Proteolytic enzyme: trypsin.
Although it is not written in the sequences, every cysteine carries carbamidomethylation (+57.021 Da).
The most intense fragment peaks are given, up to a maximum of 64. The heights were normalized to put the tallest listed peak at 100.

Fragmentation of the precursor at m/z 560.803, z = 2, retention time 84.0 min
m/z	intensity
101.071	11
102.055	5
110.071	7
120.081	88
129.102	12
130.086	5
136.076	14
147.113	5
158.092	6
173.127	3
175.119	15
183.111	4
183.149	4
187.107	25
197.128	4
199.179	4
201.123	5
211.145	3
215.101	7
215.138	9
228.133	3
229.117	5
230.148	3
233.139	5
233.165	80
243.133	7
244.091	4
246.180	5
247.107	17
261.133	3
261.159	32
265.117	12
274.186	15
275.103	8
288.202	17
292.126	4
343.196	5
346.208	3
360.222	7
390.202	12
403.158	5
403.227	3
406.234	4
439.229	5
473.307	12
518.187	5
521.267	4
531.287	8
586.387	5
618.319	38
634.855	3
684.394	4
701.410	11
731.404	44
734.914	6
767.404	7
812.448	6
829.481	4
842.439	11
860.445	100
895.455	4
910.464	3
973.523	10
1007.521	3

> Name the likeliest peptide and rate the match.
FLELSQEVR [high]

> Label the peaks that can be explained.
ion	m/z
Imm-Q	101.071
Imm-E	102.055
Imm-F	120.081
y1-NH3	158.092
internal LS-CO	173.127
y1	175.119
internal LS-H2O	183.111
internal LS	201.123
internal LE-CO	215.138
internal EV	229.117
a2	233.165
internal LE	243.133
b2	261.159
y2	274.186
b3	390.202
y3	403.227
y4	531.287
y5	618.319
y6	731.404
y7-H2O	842.439
y7	860.445
y8	973.523
Probable co-eluting peptide: EYQDLLNVK/2 at m/z 561.30, with y1 147.113, y2 246.180, y3 360.222, y4 473.307, y5 586.387, y7 829.481